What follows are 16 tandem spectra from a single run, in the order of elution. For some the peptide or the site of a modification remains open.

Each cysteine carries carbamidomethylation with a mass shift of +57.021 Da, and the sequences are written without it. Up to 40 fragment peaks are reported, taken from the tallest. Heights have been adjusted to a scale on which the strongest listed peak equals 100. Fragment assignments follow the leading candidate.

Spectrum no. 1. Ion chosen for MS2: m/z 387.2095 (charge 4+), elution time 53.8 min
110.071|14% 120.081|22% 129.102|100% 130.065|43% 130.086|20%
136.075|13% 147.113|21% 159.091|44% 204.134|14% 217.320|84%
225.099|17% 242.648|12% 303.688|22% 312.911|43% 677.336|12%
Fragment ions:
129.102	y1-H2O
159.091	imm. W
120.081	imm. F
147.113	y1
130.086	y1-NH3
110.071	imm. H
204.134	y2
Best candidate: KTLWNNLTSHFGK 60%

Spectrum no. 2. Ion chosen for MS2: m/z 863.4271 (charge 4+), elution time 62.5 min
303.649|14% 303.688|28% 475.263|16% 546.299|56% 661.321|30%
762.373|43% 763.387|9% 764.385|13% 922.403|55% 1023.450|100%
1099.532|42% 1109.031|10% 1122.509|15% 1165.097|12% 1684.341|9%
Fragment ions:
1023.450	y10
546.299	y6
922.403	y9
762.373	y8
1099.532	b20-H2O++
661.321	y7
475.263	y5
1122.509	y11
764.385	b7
1165.097	b21++
Best candidate: TVTPEHVEVIDNRPGQNEVTLVTCTDAGATAR 90%
Calculated monoisotopic mass: 3449.6845 Da
Precursor mass error: -1.5 ppm

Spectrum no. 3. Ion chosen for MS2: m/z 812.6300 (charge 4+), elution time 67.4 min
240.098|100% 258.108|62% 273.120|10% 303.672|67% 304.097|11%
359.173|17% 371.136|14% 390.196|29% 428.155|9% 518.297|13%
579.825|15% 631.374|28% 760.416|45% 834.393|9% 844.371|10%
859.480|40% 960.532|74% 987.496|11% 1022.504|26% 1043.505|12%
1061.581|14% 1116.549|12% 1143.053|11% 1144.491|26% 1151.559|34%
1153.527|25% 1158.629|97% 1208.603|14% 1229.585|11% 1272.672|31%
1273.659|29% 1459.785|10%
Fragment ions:
240.098	b2-H2O
1158.629	y10
960.532	y8
258.108	b2
760.416	y6
859.480	y7
1151.559	y19++
1272.672	y11
390.196	y3
631.374	y5
1144.491	b20++
579.825	y10++
371.136	b3-H2O
1061.581	y9
518.297	y4
1043.505	y17-NH3++
1143.053	y19-NH3++
304.097	int. MGD
987.496	y16++
273.120	int. NSA
428.155	b4-H2O
Best candidate: EQMGDNSAIAQEEEKEWNPTTVELKNEK 90%
Calculated monoisotopic mass: 3246.4987 Da
Precursor mass error: -2.4 ppm

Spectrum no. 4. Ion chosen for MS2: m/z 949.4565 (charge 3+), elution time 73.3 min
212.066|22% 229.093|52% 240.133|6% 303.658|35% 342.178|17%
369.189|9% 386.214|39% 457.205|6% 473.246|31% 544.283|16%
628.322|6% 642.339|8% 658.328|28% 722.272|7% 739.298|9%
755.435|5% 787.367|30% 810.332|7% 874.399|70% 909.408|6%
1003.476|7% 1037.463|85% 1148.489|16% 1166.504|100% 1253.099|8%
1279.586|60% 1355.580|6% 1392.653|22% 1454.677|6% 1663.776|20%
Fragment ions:
1166.504	y10
1037.463	y9
874.399	y8
1279.586	y11
229.093	b2
386.214	y3
473.246	y4
787.367	y7
658.328	y6
1392.653	y12
212.066	b2-NH3
1663.776	y15
342.178	b3
544.283	y5
1148.489	y10-H2O
739.298	b7-NH3
369.189	y3-NH3
1253.099	y23++
810.332	b8-NH3
1454.677	b14
457.205	b4
909.408	b9-NH3
Best candidate: NNLDNNAAVEKGDVLIEYSENASPNR 99%
Calculated monoisotopic mass: 2845.3478 Da
Precursor mass error: -0.1 ppm

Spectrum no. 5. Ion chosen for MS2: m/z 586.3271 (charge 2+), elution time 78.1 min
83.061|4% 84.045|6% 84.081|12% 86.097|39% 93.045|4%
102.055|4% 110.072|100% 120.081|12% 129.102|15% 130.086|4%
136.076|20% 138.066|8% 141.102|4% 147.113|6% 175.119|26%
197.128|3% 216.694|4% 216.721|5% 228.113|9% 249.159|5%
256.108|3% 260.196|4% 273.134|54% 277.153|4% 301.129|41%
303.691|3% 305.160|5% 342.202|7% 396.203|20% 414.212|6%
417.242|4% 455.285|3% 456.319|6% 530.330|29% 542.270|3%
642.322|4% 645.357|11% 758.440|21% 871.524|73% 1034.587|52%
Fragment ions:
110.072	imm. H
871.524	y7
273.134	a2
1034.587	y8
301.129	b2
86.097	imm. L/I
530.330	y4
175.119	y1
758.440	y6
396.203	b3-H2O
136.076	imm. Y
645.357	y5
342.202	int. LLD
414.212	b3
84.045	imm. E-H2O
249.159	int. YL-CO
277.153	int. YL
642.322	b5
102.055	imm. E
417.242	y3
455.285	int. LLDI
Best candidate: HYLLDILER 99%
Calculated monoisotopic mass: 1170.6397 Da
Precursor mass error: -0.1 ppm

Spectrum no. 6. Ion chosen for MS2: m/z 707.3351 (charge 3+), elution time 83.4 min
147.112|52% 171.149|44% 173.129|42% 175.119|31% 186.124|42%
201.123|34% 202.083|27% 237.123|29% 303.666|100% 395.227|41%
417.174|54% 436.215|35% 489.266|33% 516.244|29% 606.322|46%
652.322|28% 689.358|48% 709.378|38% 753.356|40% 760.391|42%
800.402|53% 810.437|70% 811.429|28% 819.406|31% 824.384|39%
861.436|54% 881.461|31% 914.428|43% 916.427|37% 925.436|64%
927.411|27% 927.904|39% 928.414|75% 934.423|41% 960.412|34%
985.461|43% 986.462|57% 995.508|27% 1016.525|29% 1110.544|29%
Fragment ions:
303.666	y6++
925.436	y9
689.358	y7-CH4SO
606.322	y6
760.391	y8-CH4SO
753.356	y7
824.384	y8
436.215	y4
175.119	y1
202.083	b2
Best candidate: NSTYEEAVSTLTAM[+15.9949]GISSSR 90%
Calculated monoisotopic mass: 2118.9739 Da
Precursor mass error: +4.5 ppm

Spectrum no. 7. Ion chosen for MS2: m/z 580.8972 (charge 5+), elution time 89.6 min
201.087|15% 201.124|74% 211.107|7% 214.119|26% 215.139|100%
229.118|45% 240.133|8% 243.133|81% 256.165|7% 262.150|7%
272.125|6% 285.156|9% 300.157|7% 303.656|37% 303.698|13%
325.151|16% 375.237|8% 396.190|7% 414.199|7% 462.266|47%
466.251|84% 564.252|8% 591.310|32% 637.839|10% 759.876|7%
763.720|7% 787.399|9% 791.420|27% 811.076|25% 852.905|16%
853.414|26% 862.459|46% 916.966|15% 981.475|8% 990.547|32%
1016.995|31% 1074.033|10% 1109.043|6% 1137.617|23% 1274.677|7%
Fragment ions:
215.139	a2
243.133	b2
201.124	int. SI
462.266	y4
862.459	y8
229.118	int. EV
990.547	y9
591.310	y5
1016.995	y18++
791.420	y7
214.119	int. AAA
853.414	y15++ isotope
1137.617	y10
852.905	y15++
916.966	y16++
201.087	int. EA
637.839	y11++
285.156	int. AAAA
981.475	y17++
375.237	y3
759.876	y13++
211.107	int. EV-H2O
1274.677	y11
256.165	int. AAL
262.150	y2
272.125	int. EAA
1109.043	y20++
Best candidate: LEVEAAAALAEKADEDHFKASIESLSR 99%
Calculated monoisotopic mass: 2899.4563 Da
Precursor mass error: -2.3 ppm

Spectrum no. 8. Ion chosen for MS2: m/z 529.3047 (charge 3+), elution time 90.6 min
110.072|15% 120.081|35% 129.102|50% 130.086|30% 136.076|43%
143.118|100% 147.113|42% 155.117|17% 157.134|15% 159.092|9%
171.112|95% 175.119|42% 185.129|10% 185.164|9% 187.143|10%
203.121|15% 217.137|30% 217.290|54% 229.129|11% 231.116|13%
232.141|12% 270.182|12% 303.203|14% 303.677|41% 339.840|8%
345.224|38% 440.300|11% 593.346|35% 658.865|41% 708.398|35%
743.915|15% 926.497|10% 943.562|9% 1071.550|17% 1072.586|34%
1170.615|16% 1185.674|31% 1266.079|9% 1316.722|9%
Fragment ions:
143.118	a2
171.112	b2
129.102	y1-H2O
147.113	y1
658.865	y11++
708.398	y12++
593.346	y10++
1072.586	y9
1185.674	y10
130.086	y1-NH3
1170.615	b10
203.121	int. VM-CO
743.915	y13++
303.203	y3
231.116	int. VM
270.182	b3
1316.722	y11
943.562	y8
Best candidate: VAVMLEELRELGVK 99%
Calculated monoisotopic mass: 1584.8909 Da
Precursor mass error: +0.9 ppm

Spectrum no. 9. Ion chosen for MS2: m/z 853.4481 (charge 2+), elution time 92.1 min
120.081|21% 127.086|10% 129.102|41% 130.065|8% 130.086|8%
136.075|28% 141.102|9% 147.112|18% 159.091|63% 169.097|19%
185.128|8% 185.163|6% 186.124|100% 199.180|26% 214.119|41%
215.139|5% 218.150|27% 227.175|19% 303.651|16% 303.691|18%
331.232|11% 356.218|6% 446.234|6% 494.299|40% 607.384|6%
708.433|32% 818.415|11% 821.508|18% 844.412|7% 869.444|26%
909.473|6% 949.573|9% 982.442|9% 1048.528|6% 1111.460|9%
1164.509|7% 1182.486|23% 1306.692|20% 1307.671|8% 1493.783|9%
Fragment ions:
186.124	a2
159.091	imm. W
129.102	y1-H2O
214.119	b2
494.299	y4
708.433	y6
136.075	imm. Y
218.150	y2
1306.692	y11
821.508	y7
147.112	y1
331.232	y3
949.573	y8
185.128	int. LA
130.086	y1-NH3
607.384	y5
215.139	int. IT
Best candidate: NVWDNQQITIYLAK 99%
Calculated monoisotopic mass: 1704.8835 Da
Precursor mass error: -1.1 ppm

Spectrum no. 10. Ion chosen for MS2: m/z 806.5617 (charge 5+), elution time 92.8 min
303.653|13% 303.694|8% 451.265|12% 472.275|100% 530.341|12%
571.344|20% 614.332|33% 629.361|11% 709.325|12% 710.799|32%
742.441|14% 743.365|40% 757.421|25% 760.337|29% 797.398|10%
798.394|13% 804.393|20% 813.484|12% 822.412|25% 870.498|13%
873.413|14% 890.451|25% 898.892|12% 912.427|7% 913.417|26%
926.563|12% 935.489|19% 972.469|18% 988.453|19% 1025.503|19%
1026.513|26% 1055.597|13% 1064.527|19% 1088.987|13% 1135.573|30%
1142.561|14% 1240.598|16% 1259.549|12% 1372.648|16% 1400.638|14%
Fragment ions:
743.365	y5
614.332	y4
710.799	b12++
760.337	b13++
913.417	y22+++
1372.648	y10
898.892	b15++
1259.549	y9
451.265	y3
Best candidate: GAENWMHSHQIEVYNEENSDSAKLENCLEYLYR 90%
Calculated monoisotopic mass: 4027.7741 Da
Precursor mass error: -0.5 ppm
Looks chimeric with: AIKTTNLALEYSDQLWVPVEK/3 at m/z 806.77, with y4 472.275, y5 571.344, b6 629.361, b7 742.441, y6 757.421, b8 813.484, y7 870.498, b9 926.563, b10 1055.597

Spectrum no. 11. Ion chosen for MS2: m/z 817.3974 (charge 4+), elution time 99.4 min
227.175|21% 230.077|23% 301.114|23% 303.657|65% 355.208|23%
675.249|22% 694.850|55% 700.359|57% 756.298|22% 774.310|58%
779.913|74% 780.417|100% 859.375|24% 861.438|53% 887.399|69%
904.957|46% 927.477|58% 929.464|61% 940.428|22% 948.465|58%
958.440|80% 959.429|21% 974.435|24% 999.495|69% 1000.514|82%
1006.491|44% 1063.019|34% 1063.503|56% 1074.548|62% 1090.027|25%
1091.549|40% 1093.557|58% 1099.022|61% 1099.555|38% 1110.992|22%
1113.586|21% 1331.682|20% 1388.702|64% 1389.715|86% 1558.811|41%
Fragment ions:
780.417	y15++ isotope
1389.715	y13 isotope
958.440	b9
779.913	y15++
887.399	b8
1388.702	y13
1074.548	y9
774.310	b7
927.477	y8
948.465	y18++
694.850	y13++
861.438	y16++
904.957	y17++
1558.811	y15
1063.019	y20++
1090.027	y21-NH3++
230.077	int. ND
355.208	y3
301.114	int. AND
940.428	b9-H2O
756.298	b7-H2O
1331.682	y12
Best candidate: VDTEEEAIALANDSSYGLGGTVFSKDLEHAK 90%
Calculated monoisotopic mass: 3265.5626 Da
Precursor mass error: -0.7 ppm

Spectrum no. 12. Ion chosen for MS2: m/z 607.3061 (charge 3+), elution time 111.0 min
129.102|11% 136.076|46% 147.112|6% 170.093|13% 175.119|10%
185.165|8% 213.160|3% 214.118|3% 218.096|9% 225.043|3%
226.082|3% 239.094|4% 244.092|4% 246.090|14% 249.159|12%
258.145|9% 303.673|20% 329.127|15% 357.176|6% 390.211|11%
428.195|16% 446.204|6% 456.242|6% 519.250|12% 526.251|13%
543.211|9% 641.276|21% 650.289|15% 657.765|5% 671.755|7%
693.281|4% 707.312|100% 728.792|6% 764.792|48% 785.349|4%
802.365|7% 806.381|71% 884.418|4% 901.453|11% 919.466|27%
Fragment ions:
707.312	y6
806.381	y7
919.466	y8
428.195	b4-H2O
329.127	b3-H2O
650.289	y5
246.090	b2
519.250	y4
390.211	y3
901.453	b8
175.119	y1
218.096	a2
185.165	int. VI-CO
802.365	b7
357.176	int. IEN
446.204	b4
456.242	int. VIEN
244.092	int. EN
785.349	b7-NH3
884.418	b8-NH3
213.160	int. VI
226.082	int. EN-H2O
214.118	int. NV
Best candidate: NMTVIENVLVGMENTR 99%
Calculated monoisotopic mass: 1818.8968 Da
Precursor mass error: -0.2 ppm

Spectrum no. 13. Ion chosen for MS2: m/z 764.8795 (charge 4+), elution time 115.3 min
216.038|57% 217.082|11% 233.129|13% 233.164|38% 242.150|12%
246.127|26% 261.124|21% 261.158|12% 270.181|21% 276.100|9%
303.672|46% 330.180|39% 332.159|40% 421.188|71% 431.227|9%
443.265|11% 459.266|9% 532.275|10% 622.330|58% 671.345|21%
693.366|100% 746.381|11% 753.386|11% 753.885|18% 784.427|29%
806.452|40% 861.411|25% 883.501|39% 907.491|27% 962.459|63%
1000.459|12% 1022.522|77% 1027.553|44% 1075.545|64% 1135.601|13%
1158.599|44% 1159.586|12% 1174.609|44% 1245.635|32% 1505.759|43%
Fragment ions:
421.188	b3
1075.545	y9
962.459	y8
1174.609	y10
1505.759	y13
332.159	int. PYA
233.164	a2
1245.635	y11
861.411	y7
753.885	y13++ isotope
261.158	b2
746.381	y6
753.386	y13++
431.227	int. PYAV
Best candidate: LFCIPTTSGTGSEVTPYAVITDDFTHVK 90%
Calculated monoisotopic mass: 3055.4849 Da
Precursor mass error: +1.3 ppm

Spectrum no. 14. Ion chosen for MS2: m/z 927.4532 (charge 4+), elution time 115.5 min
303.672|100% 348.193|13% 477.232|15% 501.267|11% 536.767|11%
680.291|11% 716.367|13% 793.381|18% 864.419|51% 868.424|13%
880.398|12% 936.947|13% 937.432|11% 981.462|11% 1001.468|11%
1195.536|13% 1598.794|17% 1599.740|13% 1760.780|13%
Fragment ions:
864.419	y7
793.381	y6
1598.794	b13
477.232	b4
936.947	y16++
348.193	b3
868.424	b14++
880.398	y15++
1001.468	y8
536.767	y9++
680.291	y5
Best candidate: LAYEIQDFREGLYHVINVETEDAHALNEFDR 90%
Calculated monoisotopic mass: 3705.7700 Da
Precursor mass error: +3.7 ppm

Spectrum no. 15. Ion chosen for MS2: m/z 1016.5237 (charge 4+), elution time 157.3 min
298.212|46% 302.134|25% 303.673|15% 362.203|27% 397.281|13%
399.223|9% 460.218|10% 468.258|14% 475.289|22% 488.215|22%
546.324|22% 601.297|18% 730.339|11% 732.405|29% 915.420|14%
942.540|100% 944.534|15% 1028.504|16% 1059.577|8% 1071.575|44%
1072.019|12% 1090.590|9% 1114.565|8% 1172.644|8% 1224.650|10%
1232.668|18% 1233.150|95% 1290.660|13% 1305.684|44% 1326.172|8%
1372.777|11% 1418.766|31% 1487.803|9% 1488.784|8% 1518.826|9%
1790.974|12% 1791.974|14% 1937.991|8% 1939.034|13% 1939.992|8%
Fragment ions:
942.540	y9
1071.575	y10
1305.684	y12
1418.766	y13
732.405	y7
362.203	y4
302.134	b3
475.289	y5
488.215	b4
546.324	y6
601.297	b5
1028.504	b9
468.258	int. PIWA
915.420	b8
730.339	b6
460.218	a4
Best candidate: TAEWIEGQITADLKGLSAEQVSSMVIAYEPIWAIGTGK 90%
Calculated monoisotopic mass: 4062.0660 Da
Precursor mass error: -0.1 ppm

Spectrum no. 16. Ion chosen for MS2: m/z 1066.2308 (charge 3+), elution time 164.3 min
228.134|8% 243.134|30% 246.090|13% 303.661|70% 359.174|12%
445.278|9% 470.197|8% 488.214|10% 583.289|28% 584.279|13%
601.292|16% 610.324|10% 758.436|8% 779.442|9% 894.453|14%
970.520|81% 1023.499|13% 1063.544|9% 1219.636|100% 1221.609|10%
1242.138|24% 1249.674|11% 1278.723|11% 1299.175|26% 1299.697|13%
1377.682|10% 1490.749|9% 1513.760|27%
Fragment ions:
970.520	y9
243.134	b2
583.289	b5-H2O
1242.138	y23++
601.292	b5
584.279	b5-NH3
359.174	int. LMN
488.214	b4
445.278	y4
758.436	y7
470.197	b4-H2O
Best candidate: ELMNLISSAIADSLREQELIPDALENLAK 90%
Calculated monoisotopic mass: 3195.6697 Da
Precursor mass error: +0.3 ppm

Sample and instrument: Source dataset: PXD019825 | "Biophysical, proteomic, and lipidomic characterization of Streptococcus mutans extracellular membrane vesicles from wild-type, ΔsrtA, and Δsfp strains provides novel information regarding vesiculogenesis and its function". The sample was prepared from Streptococcus mutans serotype C. The sample: material: cytoplasmic membrane; medium: Terleckyj defined medium; genotype: wild type. Digestion enzyme: trypsin. Data were collected on Q Exactive HF.